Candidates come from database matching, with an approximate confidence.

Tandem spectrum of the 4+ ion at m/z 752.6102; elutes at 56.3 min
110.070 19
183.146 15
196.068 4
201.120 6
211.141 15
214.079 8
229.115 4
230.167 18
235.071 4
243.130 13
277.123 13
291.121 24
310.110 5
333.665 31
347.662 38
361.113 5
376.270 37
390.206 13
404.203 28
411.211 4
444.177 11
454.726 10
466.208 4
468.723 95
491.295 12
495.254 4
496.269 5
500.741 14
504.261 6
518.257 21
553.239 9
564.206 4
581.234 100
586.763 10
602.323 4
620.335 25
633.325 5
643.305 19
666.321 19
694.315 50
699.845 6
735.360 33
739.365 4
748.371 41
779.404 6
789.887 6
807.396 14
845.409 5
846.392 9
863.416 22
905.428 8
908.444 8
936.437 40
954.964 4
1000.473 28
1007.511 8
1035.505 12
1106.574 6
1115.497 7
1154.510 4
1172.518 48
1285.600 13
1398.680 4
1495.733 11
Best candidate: DGRDHIIEVVGSSM[+15.9949]PLIGDHQDEDK[+229.1629]
Estimated probability: 0.99
Lower-ranked matches: n/a
Molecular formula: C123[13C]4H204N35[15N]O46S; Calculated monoisotopic mass: 3006.4556 Da; Mass error: -14.6 ppm; Share of listed intensity explained: 89%; Cleavages seen: 17 of 24; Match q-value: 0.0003; Protein: Synapsin-1 (Syn1, O88935); Protein positions: 379-403; Species: Mus musculus
Peak identities:
m/z 110.070: H immonium
m/z 183.146: internal PL-28
m/z 201.120: internal EV-28
m/z 211.141: internal PL
m/z 214.079: b4-17^2
m/z 229.115: internal EV
m/z 230.167: cleaved tag
m/z 235.071: internal SM[+15.9949]
m/z 243.130: internal IE
m/z 291.121: b5^2
m/z 310.110: internal GDH
m/z 347.662: b6^2
m/z 376.270: y1
m/z 404.203: b7^2
m/z 444.177: b4
m/z 466.208: internal GRDH
m/z 468.723: b8^2
m/z 491.295: y2
m/z 496.269: internal PLIGD
m/z 500.741: y6^2
m/z 518.257: b9^2
m/z 553.239: a5
m/z 564.206: b5-17
m/z 581.234: b5
m/z 586.763: y8^2
m/z 602.323: y3-18
m/z 620.335: y3
m/z 633.325: internal PLIGDH
m/z 643.305: y9^2
m/z 666.321: a6
m/z 694.315: b6
m/z 699.845: y10^2
m/z 735.360: y4
m/z 739.365: y11-18^2
m/z 748.371: y11^2
m/z 779.404: a7
m/z 807.396: b7
m/z 845.409: y5-18
m/z 846.392: y5-17
m/z 863.416: y5
m/z 908.444: a8
m/z 936.437: b8
m/z 1000.473: y6
m/z 1007.511: a9
m/z 1035.505: b9
m/z 1115.497: y7
m/z 1154.510: y8-18
m/z 1172.518: y8
m/z 1285.600: y9
m/z 1398.680: y10
m/z 1495.733: y11

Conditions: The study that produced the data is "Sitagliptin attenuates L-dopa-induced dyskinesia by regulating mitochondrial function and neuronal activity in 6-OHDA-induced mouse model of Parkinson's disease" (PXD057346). Organism(s): Mus musculus. The peptides result from digestion with trypsin. Mass spectrometer Orbitrap Exploris 240, fragmentation HCD.